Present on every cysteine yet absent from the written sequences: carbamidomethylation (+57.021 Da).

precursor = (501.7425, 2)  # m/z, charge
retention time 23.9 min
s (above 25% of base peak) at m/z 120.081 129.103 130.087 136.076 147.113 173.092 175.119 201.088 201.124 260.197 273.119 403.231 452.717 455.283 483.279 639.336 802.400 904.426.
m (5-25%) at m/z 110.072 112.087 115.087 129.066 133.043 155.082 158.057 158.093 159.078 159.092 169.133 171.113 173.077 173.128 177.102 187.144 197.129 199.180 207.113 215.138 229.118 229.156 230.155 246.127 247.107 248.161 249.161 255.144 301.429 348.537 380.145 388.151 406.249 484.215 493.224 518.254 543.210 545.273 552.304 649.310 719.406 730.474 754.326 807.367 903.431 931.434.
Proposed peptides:
- AEYSYELK: 0.99
Modifications: none
Chemical formula: C46H67N9O16
Precursor mass error: -0.1 ppm
Share of listed intensity explained: 40%
Cleavages seen: 6 of 7
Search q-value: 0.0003
Observed mass: 1001.470 Da
Residues whose order the peaks leave open: Y5-E6
Annotation: a2 = 173.092; immonium Y = 136.076; y6 = 802.400; y1-H2O = 129.103; y1 = 147.113; y5 = 639.336; b2 = 201.088; y2 = 260.197; y1-NH3 = 130.087; y4 = 552.304; int. EYSY = 543.210; int. EYS = 380.145; y7 = 931.434

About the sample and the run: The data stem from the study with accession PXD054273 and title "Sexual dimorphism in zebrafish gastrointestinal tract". Species of origin: Danio rerio. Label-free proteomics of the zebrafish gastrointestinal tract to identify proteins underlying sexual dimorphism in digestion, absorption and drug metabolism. Sample details: material: gastrointestinal tract. Proteolysis: trypsin. The peptide ions were fragmented by HCD; the mass spectrometer was Q Exactive HF.